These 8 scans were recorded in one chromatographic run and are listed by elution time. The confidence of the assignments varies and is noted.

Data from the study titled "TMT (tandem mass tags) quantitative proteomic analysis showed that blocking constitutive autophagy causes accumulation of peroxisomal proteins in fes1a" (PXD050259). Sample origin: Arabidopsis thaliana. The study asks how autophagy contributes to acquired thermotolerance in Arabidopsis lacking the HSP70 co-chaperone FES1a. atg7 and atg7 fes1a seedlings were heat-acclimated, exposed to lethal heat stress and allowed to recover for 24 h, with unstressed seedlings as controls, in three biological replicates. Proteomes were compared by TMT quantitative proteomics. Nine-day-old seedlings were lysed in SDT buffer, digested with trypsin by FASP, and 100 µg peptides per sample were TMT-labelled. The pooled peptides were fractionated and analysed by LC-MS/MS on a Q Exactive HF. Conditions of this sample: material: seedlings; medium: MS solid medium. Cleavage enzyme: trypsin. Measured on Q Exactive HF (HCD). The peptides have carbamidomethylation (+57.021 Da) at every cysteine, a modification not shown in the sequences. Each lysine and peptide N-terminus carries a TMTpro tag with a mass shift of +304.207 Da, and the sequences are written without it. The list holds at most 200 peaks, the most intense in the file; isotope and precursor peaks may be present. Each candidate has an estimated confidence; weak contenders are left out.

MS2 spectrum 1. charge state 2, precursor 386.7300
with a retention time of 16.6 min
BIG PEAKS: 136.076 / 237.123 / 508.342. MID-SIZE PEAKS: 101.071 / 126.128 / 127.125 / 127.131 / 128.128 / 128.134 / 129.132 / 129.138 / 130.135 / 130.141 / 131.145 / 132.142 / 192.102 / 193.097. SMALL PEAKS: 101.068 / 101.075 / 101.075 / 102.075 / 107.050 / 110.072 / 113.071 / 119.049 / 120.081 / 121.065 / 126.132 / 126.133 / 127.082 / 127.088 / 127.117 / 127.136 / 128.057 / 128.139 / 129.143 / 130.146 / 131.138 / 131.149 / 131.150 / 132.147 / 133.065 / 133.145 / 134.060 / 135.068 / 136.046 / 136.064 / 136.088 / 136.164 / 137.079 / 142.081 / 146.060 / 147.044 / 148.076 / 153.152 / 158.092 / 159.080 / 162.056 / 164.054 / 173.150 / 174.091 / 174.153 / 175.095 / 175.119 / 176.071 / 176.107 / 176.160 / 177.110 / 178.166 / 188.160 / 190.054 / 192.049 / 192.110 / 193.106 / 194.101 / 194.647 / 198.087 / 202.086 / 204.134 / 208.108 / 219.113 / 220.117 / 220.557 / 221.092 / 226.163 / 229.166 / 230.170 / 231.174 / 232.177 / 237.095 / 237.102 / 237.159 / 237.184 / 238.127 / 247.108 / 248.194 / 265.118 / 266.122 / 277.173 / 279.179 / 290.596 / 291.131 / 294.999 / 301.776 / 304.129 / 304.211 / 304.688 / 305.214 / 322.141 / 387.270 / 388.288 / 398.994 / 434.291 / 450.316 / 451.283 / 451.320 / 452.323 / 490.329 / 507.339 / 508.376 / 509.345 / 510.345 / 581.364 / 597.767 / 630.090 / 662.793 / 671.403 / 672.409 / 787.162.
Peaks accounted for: no assignments
Interpretation: unidentified
Precursor neutral mass: 771.445 Da

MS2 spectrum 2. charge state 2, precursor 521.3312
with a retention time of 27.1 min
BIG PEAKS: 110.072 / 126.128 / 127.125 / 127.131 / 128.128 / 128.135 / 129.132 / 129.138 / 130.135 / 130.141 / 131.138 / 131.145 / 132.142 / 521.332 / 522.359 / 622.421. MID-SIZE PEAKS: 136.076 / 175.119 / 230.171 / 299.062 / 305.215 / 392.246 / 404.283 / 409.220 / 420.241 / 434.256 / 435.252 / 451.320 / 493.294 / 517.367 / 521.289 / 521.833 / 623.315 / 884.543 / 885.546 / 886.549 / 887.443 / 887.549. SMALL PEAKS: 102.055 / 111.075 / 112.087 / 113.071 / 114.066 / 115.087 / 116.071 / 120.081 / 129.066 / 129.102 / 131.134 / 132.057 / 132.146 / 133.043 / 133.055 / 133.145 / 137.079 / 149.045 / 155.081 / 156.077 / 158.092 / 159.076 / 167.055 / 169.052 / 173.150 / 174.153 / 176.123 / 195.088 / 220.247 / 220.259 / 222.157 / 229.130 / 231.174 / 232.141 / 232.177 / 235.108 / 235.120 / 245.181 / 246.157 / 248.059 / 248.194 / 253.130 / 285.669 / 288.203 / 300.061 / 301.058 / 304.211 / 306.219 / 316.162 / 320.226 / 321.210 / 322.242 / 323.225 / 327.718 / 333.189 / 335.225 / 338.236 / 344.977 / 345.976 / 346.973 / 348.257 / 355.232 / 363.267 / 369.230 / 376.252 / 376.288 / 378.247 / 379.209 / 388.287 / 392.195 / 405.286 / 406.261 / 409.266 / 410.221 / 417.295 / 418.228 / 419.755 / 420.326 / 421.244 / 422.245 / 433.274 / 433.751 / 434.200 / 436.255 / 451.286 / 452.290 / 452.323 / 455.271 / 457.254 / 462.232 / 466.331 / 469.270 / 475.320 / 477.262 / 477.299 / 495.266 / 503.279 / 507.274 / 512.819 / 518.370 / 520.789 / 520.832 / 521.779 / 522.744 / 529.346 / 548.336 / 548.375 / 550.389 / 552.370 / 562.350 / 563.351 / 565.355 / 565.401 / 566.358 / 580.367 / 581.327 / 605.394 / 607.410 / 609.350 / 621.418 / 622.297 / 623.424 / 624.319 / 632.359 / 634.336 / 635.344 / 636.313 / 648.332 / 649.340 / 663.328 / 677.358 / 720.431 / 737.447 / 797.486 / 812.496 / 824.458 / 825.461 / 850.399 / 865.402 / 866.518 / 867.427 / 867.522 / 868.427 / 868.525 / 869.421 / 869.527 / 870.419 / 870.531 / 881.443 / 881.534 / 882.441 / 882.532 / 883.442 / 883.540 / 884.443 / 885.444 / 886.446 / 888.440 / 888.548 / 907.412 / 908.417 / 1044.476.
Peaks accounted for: no assignments
Interpretation: no reliable match
Precursor neutral mass: 1040.648 Da

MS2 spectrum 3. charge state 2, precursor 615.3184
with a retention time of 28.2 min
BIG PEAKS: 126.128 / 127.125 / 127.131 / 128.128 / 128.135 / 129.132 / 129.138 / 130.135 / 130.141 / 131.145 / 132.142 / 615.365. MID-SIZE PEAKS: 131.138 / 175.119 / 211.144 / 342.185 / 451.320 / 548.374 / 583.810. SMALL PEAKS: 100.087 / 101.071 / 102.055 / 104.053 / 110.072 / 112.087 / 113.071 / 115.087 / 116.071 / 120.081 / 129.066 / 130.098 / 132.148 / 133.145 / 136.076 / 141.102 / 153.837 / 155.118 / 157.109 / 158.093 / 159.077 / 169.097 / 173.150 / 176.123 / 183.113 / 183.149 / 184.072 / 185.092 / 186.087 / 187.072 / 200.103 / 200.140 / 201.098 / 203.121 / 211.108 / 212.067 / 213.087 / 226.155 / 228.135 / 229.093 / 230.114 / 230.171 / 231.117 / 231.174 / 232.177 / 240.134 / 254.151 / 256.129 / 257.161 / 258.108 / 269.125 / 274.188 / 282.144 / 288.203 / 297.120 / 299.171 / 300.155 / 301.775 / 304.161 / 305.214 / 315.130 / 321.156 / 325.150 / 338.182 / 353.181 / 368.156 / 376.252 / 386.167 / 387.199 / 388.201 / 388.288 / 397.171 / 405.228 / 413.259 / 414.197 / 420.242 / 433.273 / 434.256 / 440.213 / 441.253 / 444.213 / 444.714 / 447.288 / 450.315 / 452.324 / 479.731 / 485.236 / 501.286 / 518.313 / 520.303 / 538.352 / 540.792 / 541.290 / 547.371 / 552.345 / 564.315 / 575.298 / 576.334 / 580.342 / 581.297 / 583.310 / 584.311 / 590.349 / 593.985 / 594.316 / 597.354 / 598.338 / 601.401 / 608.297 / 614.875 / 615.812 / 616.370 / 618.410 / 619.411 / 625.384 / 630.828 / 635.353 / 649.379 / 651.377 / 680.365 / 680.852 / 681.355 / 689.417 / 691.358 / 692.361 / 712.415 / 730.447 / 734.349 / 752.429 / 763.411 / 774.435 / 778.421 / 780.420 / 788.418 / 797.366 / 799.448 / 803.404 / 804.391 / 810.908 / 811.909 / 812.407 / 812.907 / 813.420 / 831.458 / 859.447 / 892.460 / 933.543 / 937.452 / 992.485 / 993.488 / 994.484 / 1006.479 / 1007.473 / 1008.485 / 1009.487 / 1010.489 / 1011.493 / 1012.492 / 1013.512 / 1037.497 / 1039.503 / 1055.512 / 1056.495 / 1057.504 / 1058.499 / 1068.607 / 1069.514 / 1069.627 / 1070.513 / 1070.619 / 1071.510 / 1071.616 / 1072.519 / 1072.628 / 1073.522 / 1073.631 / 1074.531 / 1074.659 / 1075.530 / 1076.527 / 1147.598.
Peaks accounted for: 175.119 is y1, 338.182 is y2, 797.366 is y6, 433.273 is b1, 564.315 is b2, 635.353 is b3, 763.411 is b4, 892.460 is b5, 1055.512 is b6, 157.109 is y1-H2O, 158.093 is y1-NH3, 321.156 is y2-NH3, 325.150 is y5-NH3++, 1037.497 is b6-H2O, 101.071 is Q immonium, 102.055 is E immonium, 104.053 is M immonium, 112.087 is R-NH3 immonium, 136.076 is Y immonium, 305.214 is whole tag, 126.128 is reporter, 127.125 is reporter, 127.131 is reporter, 128.128 is reporter, 128.135 is reporter, 129.132 is reporter, 129.138 is reporter, 130.135 is reporter, 130.141 is reporter, 131.138 is reporter, 131.145 is reporter, 132.142 is reporter, 132.148 is reporter, 133.145 is reporter, 176.123 is y1 13C
Interpretation: QMAQEYR (prob. 0.50)
Precursor neutral mass: 1228.622 Da

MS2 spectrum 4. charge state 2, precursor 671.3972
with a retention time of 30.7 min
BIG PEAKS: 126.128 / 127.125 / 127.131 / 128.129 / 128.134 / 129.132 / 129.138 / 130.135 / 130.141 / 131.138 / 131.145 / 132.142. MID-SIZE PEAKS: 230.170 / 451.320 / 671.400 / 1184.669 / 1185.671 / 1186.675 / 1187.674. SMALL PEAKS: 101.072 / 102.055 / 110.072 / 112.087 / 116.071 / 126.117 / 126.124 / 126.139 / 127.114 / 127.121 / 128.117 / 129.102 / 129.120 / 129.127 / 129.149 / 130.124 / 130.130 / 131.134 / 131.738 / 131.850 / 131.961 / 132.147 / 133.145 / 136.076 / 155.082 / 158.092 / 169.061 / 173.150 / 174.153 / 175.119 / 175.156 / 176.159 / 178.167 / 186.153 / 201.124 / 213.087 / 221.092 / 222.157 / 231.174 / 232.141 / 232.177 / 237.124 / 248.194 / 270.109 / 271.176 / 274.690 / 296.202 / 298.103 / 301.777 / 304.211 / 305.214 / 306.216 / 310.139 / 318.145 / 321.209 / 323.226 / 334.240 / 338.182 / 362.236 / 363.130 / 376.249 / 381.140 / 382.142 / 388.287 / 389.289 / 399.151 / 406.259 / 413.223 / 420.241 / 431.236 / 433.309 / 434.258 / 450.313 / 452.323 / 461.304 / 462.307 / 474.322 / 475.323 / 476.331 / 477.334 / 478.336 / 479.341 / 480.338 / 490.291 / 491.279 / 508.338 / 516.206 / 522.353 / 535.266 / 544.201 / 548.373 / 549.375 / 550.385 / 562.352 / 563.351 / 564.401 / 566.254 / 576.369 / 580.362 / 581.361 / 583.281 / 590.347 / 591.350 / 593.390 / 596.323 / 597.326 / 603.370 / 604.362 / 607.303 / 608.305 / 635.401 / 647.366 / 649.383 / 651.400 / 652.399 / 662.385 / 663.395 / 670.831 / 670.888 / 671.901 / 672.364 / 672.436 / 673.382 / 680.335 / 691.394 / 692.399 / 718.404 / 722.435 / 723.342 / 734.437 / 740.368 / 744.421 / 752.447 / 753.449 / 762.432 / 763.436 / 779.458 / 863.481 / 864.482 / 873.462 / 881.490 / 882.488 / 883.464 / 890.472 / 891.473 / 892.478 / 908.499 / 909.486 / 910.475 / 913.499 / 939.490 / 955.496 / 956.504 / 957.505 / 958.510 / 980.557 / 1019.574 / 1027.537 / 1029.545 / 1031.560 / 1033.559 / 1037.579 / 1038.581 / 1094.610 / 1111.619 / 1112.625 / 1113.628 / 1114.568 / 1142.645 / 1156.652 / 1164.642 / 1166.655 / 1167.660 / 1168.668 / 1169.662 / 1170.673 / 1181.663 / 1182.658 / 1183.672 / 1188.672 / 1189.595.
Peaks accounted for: 451.320 is y1, 580.362 is y2, 651.400 is y3, 752.447 is y4, 881.490 is y5, 980.557 is y6, 362.236 is b1, 461.304 is b2, 590.347 is b3, 691.394 is b4, 762.432 is b5, 891.473 is b6, 734.437 is y4-H2O, 863.481 is y5-H2O, 673.382 is b4-H2O, 744.421 is b5-H2O, 873.462 is b6-H2O, 334.240 is a1, 433.309 is a2, 562.352 is a3, 663.395 is a4, 662.385 is p-H2O++, 671.400 is p++, 102.055 is E immonium, 305.214 is whole tag, 126.117 is reporter, 126.124 is reporter, 126.128 is reporter, 127.121 is reporter, 127.125 is reporter, 127.131 is reporter, 128.129 is reporter, 128.134 is reporter, 129.127 is reporter, 129.132 is reporter, 129.138 is reporter, 130.130 is reporter, 130.135 is reporter, 130.141 is reporter, 131.134 is reporter, 131.138 is reporter, 131.145 is reporter, 132.142 is reporter, 132.147 is reporter, 133.145 is reporter, 306.216 is whole tag 13C, 452.323 is y1 13C, 462.307 is b2 13C, 563.351 is a3 13C, 581.361 is y2 13C, 591.350 is b3 13C, 652.399 is y3 13C, 671.901 is p++ 13C, 692.399 is b4 13C, 753.449 is y4 13C, 763.436 is b5 13C, 864.482 is y5-H2O 13C, 882.488 is y5 13C, 892.478 is b6 13C
Interpretation: GVETAEK (prob. 0.90)
PTMs: only the fixed ones
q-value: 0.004
Precursor neutral mass: 1340.780 Da
Residues the ladder does not order: none
Likely also present: EGIPPDQQR (2+, m/z 672.37): 175.119 is y1, 431.236 is y3, 491.279 is b2, 604.362 is b3, 740.368 is y6, 910.475 is y8, 913.499 is b6

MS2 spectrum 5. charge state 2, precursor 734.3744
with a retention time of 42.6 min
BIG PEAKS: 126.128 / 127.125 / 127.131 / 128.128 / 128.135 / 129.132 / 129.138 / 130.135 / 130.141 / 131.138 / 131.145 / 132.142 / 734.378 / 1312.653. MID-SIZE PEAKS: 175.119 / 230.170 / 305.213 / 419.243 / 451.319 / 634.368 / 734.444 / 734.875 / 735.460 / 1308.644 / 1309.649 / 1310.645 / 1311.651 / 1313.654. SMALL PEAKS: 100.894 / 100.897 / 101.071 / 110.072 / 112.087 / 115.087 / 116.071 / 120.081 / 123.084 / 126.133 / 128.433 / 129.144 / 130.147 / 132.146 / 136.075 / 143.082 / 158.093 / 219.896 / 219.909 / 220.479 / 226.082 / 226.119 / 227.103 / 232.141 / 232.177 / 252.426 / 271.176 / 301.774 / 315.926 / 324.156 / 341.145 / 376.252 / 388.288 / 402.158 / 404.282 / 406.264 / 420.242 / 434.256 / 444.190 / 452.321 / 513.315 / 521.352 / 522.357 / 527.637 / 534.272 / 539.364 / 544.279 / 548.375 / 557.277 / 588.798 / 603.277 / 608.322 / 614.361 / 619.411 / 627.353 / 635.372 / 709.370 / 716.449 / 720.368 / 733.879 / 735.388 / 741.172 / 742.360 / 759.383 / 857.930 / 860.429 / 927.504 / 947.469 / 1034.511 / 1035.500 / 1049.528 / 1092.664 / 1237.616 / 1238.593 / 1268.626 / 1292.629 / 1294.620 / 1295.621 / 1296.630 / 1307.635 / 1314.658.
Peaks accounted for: 175.119 is y1, 419.243 is y3, 534.272 is y4, 759.383 is y6, 860.429 is y7, 947.469 is y8, 434.256 is b1, 608.322 is b3, 709.370 is b4, 158.093 is y1-NH3, 271.176 is y2-NH3, 742.360 is y6-NH3, 406.264 is a1, 734.378 is p++, 341.145 is internal PQD, 101.071 is Q immonium, 112.087 is R-NH3 immonium, 305.213 is whole tag, 126.128 is reporter, 126.133 is reporter, 127.125 is reporter, 127.131 is reporter, 128.128 is reporter, 128.135 is reporter, 129.132 is reporter, 129.138 is reporter, 129.144 is reporter, 130.135 is reporter, 130.141 is reporter, 130.147 is reporter, 131.138 is reporter, 131.145 is reporter, 132.142 is reporter, 132.146 is reporter, 420.242 is y3 13C, 734.875 is p++ 13C
Interpretation: ESSTPQDMLR (prob. 0.95)
PTMs: only the fixed ones
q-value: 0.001
Precursor neutral mass: 1466.734 Da
Residues the ladder does not order: P5-Q6, M8-L9

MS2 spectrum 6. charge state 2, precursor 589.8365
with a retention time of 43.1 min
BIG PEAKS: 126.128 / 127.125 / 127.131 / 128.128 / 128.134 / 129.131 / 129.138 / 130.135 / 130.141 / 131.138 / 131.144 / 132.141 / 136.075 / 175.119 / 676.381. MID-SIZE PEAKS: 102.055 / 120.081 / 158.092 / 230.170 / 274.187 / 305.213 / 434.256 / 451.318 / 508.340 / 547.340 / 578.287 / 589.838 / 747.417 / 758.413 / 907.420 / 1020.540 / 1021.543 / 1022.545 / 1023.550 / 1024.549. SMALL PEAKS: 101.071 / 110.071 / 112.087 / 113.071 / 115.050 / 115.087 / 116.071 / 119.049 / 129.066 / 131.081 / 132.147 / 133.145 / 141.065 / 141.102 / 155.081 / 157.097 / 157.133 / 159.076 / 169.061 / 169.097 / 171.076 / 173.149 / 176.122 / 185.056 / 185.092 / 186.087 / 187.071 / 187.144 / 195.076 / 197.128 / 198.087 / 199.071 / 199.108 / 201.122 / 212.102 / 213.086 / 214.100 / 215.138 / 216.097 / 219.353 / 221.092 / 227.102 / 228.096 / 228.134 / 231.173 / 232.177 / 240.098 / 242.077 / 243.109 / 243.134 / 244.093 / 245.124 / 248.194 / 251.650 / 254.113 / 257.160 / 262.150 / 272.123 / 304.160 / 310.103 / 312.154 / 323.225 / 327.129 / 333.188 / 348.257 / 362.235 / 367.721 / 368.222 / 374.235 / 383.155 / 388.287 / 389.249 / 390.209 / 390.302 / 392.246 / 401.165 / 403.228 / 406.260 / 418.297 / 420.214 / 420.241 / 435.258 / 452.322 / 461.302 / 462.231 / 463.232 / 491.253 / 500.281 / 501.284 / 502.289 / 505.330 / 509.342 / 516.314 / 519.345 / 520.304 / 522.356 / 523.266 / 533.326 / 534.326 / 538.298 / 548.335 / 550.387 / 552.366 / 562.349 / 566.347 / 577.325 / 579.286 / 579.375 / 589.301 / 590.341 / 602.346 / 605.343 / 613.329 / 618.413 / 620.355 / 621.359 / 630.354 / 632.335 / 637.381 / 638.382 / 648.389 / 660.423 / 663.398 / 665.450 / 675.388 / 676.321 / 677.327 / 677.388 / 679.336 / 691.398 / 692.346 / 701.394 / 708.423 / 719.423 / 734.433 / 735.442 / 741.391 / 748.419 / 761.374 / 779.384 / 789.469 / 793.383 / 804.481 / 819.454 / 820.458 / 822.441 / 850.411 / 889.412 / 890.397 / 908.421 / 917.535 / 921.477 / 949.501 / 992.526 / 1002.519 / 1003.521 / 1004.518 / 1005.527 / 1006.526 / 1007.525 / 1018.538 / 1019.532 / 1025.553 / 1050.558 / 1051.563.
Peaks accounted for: 175.119 is y1, 262.150 is y2, 390.209 is y3, 632.335 is y5, 761.374 is y6, 418.297 is b1, 547.340 is b2, 660.423 is b3, 789.469 is b4, 158.092 is y1-NH3, 245.124 is y2-NH3, 390.302 is a1, 519.345 is a2, 589.838 is p++, 101.071 is Q immonium, 102.055 is E immonium, 112.087 is R-NH3 immonium, 305.213 is whole tag, 126.128 is reporter, 127.125 is reporter, 127.131 is reporter, 128.128 is reporter, 128.134 is reporter, 129.131 is reporter, 129.138 is reporter, 130.135 is reporter, 130.141 is reporter, 131.138 is reporter, 131.144 is reporter, 132.141 is reporter, 132.147 is reporter, 133.145 is reporter, 176.122 is y1 13C, 590.341 is p++ 13C
Interpretation: LELEQSR (prob. 0.85)
PTMs: only the fixed ones
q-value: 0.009
Precursor neutral mass: 1177.658 Da
Residues the ladder does not order: none
Likely also present: EIEAIGGNTSASASR (3+, m/z 589.65): 333.188 is y3, 491.253 is y5, 578.287 is y6, 676.381 is b3, 679.336 is y7, 747.417 is b4, 793.383 is y8, 907.420 is y10

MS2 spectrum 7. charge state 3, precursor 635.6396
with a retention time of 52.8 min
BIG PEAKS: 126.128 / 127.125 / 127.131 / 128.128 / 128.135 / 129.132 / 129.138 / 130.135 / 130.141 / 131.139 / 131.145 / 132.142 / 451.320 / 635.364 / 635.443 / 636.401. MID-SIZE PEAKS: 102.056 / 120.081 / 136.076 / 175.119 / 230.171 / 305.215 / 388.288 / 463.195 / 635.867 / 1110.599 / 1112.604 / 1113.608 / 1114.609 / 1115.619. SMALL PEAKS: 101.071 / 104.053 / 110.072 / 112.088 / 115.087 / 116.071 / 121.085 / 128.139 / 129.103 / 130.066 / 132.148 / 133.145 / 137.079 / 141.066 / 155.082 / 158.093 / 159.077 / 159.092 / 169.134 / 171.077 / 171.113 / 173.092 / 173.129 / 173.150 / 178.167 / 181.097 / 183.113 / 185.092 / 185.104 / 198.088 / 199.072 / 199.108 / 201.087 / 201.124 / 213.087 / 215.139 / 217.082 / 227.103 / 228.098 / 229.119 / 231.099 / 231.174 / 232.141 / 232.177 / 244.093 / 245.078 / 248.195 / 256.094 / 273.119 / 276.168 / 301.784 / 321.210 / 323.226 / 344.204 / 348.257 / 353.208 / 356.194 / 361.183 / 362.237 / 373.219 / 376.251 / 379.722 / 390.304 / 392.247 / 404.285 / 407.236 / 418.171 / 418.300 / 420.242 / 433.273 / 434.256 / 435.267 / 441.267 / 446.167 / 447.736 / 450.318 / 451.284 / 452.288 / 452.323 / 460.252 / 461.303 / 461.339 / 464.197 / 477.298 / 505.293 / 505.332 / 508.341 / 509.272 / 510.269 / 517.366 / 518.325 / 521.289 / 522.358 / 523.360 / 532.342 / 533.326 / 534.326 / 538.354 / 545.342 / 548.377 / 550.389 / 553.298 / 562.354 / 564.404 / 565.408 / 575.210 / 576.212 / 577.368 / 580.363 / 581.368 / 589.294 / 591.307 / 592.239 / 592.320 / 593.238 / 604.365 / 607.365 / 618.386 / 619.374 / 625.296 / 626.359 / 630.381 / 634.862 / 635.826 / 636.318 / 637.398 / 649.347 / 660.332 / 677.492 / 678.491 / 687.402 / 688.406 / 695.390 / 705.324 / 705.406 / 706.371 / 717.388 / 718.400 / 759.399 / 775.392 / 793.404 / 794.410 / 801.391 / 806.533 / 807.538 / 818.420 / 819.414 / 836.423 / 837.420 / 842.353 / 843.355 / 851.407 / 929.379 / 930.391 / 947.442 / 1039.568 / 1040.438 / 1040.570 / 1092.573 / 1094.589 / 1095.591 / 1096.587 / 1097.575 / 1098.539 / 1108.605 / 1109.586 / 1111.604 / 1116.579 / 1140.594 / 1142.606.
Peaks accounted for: 175.119 is y1, 276.168 is y2, 510.269 is y4, 625.296 is y5, 842.353 is y7, 929.379 is y8, 420.242 is b1, 533.326 is b2, 604.365 is b3, 705.406 is b4, 158.093 is y1-NH3, 592.239 is y11-NH3++, 687.402 is b4-H2O, 392.247 is a1, 505.332 is a2, 102.056 is E immonium, 112.088 is R-NH3 immonium, 120.081 is F immonium, 305.215 is whole tag, 126.128 is reporter, 127.125 is reporter, 127.131 is reporter, 128.128 is reporter, 128.135 is reporter, 128.139 is reporter, 129.132 is reporter, 129.138 is reporter, 130.135 is reporter, 130.141 is reporter, 131.139 is reporter, 131.145 is reporter, 132.142 is reporter, 132.148 is reporter, 133.145 is reporter, 121.085 is F immonium 13C, 534.326 is b2 13C, 688.406 is b4-H2O 13C, 843.355 is y7 13C, 930.391 is y8 13C
Interpretation: DIATAAESGCDFSTR (prob. 0.90)
PTMs: only the fixed ones
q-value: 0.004
Precursor neutral mass: 1903.897 Da
Residues the ladder does not order: A5-E7, G9-C10, F12-S13

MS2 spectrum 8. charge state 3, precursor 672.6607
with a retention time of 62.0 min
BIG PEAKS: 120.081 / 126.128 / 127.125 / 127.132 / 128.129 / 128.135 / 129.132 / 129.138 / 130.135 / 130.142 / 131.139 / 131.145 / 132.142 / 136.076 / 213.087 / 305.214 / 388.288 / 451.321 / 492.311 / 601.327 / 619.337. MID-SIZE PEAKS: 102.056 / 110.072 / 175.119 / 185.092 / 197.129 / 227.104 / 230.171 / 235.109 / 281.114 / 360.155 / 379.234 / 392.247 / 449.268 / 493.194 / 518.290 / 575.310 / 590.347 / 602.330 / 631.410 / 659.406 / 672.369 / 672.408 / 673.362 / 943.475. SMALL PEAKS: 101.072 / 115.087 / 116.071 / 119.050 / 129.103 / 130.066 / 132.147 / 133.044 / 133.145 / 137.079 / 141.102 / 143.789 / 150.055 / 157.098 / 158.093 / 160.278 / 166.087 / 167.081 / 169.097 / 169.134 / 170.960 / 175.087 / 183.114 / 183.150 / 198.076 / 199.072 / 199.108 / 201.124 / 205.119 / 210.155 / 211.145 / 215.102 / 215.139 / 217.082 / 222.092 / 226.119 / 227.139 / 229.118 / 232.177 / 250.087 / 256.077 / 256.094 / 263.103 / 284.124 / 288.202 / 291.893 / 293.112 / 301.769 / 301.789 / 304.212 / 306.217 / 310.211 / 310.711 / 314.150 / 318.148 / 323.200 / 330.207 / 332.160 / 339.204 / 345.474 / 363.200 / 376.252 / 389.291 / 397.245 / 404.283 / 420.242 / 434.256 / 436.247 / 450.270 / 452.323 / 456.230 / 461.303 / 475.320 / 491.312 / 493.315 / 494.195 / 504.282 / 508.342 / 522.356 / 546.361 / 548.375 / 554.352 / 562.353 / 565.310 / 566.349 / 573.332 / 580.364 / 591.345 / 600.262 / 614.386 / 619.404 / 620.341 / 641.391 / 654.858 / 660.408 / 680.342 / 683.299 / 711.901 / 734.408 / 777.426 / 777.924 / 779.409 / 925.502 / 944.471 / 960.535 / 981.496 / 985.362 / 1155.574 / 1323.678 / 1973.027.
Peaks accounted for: no assignments
Interpretation: none found
Precursor neutral mass: 2014.960 Da